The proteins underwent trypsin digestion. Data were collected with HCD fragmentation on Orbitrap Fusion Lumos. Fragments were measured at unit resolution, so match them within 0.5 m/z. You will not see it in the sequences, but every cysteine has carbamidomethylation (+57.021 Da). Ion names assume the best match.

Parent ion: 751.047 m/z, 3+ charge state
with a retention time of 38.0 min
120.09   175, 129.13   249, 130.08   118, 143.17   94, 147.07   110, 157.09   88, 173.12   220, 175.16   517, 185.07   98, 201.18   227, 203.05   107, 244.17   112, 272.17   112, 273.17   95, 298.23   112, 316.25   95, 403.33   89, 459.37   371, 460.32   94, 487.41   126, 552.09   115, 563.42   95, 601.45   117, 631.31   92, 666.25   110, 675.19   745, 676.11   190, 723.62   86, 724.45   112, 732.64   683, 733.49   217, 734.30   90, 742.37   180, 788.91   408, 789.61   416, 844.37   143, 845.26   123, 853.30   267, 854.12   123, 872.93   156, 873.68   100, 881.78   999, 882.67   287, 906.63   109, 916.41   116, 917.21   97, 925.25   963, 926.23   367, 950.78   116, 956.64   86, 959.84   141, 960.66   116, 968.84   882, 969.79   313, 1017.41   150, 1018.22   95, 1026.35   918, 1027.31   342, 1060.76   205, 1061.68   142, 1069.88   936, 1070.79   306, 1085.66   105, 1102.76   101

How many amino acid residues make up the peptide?
21 residues long.

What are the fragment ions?
y1 +R = 175.16, y4 +GVK = 459.37, y6 +GD = 631.31, y9^2+ +VSR = 487.41, y10 +E = 1102.76, y10^2+ = 552.09, y11^2+ +V = 601.45, y13^2+ +DF = 732.64, y14^2+ +L = 788.91, y15^2+ +Q = 853.30, y16^2+ +G = 881.78, y17^2+ +S = 925.25, y18^2+ +S = 968.84, y19^2+ +D = 1026.35, y20^2+ +S = 1069.88, b2 +LS = 201.18, b3 +D = 316.25, b4 +S = 403.33, y1-H2O = 157.09, y9-NH3 = 956.64, b3-H2O = 298.23, a2 = 173.12, y12^2+ or b7 = 675.19, F immonium = 120.09, y4 isotope = 460.32

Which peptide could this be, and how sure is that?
{"LSDSSGQLDFVEVSRGDGVKR": 0.99}

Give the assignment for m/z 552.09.
Peak at m/z 552.09, assigned y10^2+: the last 10 residues (EVSRGDGVKR), charge 2+.

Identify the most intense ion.
The signal at m/z 881.78 is annotated y16^2+: the last 16 residues (GQLDFVEVSRGDGVKR), charge 2+.

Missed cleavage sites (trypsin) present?
2 altogether: after R15 and K20.